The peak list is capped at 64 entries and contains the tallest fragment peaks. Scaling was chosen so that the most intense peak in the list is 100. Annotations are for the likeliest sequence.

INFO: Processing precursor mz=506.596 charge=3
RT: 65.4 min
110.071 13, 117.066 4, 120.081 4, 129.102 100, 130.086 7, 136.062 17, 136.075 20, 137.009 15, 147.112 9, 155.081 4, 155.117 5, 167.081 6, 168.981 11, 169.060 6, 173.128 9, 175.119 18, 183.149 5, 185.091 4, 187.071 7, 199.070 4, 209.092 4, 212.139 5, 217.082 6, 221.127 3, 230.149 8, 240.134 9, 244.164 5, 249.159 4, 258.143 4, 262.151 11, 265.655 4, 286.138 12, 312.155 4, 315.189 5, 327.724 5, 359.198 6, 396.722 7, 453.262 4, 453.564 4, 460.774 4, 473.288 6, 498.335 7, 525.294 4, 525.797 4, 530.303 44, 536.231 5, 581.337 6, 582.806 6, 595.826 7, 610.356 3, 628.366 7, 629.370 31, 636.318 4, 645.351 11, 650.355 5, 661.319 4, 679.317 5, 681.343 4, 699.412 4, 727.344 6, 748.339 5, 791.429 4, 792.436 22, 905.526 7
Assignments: 136.075 imm Y, 175.119 y1, 212.139 b2-18, 230.149 b2, 258.143 b5^2+, 265.655 y5-98^2+, 286.138 y4^2+, 315.189 y6-98^2+, 359.198 b3, 396.722 y7-98^2+, 453.262 y8-98^2+, 473.288 y4-98, 530.303 y5-98, 595.826 y11-98^2+, 610.356 b6-18, 628.366 b6, 629.370 y6-98, 727.344 y6, 791.429 b7, 792.436 y7-98, 905.526 y8-98
Possible sequences:
1. TKEGVLYVGS[Phospho]KTR [85%]
2. TKEGVLYVGSKT[Phospho]R [15%]
The fragments leave the site open.
Mods: phosphorylation on S10 | Calculated mass: 1516.7651 Da | Explained intensity: 39% | Precursor neutral mass: 1516.766 Da

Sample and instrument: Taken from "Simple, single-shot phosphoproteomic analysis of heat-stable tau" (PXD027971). The study's record names Macaca mulatta and Rattus norvegicus. Proteolysis: trypsin. The mass spectrometer was Q Exactive.